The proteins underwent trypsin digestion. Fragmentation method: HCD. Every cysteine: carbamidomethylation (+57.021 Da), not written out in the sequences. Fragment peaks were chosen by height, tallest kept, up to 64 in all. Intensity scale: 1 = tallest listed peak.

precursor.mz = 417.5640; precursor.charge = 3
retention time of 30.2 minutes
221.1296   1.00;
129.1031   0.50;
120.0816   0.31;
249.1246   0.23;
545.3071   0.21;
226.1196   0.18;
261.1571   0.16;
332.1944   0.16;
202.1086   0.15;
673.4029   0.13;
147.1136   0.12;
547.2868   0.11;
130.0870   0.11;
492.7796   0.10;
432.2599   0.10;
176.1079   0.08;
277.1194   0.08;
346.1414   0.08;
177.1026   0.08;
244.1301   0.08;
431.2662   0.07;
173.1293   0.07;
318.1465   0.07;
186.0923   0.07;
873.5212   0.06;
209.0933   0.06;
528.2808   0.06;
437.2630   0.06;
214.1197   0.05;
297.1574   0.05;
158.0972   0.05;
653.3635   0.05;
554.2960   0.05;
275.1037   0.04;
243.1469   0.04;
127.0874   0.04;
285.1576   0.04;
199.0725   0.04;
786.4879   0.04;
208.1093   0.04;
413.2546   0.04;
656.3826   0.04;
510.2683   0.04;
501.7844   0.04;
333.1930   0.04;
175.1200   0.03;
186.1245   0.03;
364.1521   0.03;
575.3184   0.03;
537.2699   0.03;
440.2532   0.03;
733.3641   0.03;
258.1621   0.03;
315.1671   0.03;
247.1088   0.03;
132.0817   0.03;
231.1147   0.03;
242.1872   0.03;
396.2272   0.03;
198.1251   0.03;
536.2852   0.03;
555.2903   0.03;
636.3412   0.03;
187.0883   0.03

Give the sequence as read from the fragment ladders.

The precursor at m/z 417.5640, charge 3+, has a neutral mass of 1249.670 Da.

From the C-terminus, the y series, with water plus one proton (19.018) as its origin:
y1 147.1136: +128.0958 = K
y2 261.1571: +114.0435 = N
y3 332.1944: +71.0373 = A
y4 431.2662: +99.0718 = V
y5 545.3071: +114.0409 = N
y6 673.4029: +128.0958 = K
y7 786.4879: +113.0850 = L/I
y8 873.5212: +87.0333 = S
The whole peptide (MH+) lies 377.16 above the last y ion, matching a gap that this step does not resolve

Sequence with mass gaps: <377.16>SLKNVANK. I and L are not distinguished.

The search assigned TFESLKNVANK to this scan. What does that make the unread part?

- TFE: calculated 377.159, observed 377.16
Peptide mass: 1249.667 Da (calculated).

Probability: 99%
Ion assignments:
- 120.0816: Imm-F
- 129.1031: y1-H2O
- 130.0870: y1-NH3
- 147.1136: y1
- 186.1245: internal-NV-CO
- 214.1197: internal-NV
- 221.1296: a2
- 231.1147: b2-H2O
- 242.1872: internal-LK
- 243.1469: y2-H2O
- 244.1301: y2-NH3
- 249.1246: b2
- 261.1571: y2
- 277.1194: internal-FE
- 285.1576: internal-NVA
- 315.1671: y3-NH3
- 332.1944: y3
- 346.1414: internal-FES-H2O
- 364.1521: internal-FES
- 413.2546: y4-H2O
- 431.2662: y4
- 437.2630: y8^2
- 492.7796: y9-H2O^2
- 501.7844: y9^2
- 528.2808: y5-NH3
- 545.3071: y5
- 575.3184: y10^2
- 656.3826: y6-NH3
- 673.4029: y6
- 786.4879: y7
- 873.5212: y8